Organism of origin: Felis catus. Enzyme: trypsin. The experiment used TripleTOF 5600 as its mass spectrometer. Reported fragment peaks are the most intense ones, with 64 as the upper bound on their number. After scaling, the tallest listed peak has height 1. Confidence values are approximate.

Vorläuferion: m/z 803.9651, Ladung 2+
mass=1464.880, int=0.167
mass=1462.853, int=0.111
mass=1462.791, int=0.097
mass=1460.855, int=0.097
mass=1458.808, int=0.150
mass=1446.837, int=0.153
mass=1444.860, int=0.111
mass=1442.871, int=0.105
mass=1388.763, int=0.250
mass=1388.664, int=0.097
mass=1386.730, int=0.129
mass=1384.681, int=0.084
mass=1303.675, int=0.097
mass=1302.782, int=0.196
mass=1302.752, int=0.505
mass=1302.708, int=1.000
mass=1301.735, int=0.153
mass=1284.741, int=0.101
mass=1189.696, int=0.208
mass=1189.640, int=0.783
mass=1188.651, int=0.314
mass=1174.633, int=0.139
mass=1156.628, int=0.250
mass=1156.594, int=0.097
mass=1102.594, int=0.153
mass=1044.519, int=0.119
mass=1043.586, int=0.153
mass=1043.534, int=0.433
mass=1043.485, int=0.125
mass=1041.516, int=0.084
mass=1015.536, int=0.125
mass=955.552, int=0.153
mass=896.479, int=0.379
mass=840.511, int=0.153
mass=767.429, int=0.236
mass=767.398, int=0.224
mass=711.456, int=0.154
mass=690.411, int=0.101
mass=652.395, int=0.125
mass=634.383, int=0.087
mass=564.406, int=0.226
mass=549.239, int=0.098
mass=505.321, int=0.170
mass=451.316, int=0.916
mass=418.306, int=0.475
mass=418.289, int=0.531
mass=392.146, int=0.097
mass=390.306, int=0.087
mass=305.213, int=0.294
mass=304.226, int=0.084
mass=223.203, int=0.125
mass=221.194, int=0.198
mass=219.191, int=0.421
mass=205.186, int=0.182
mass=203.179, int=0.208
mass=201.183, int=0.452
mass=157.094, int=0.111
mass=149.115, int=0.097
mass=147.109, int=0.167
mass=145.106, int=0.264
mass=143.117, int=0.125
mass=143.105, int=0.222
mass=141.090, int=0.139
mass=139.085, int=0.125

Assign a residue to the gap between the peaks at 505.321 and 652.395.
With a residue mass of 147.068, phenylalanine (F) matches the gap of 147.074.

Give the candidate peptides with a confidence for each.
[+304.2054]-ISFDEFIK[+304.2054] (confidence 99%)

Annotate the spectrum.
- y1, 451.316
- y7, 1189.640
- b1, 418.289
- b6, 1043.534
- b5, 896.479
- tag ion, 305.213
- b7, 1156.628
- b4, 767.429
- y2, 564.406
- b2, 505.321
- y6, 1102.594
- y4, 840.511
- y5, 955.552
- b3, 652.395
- a6, 1015.536
- internal FDE, 392.146
- a1, 390.306
- b3-H2O, 634.383

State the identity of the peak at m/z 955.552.
m/z: 955.552 | Ion: y5 | Description: the last 5 residues (DEFIK), charge 1+

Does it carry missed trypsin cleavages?
None.

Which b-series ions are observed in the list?
b1, b2, b3, b4, b5, b6 and b7.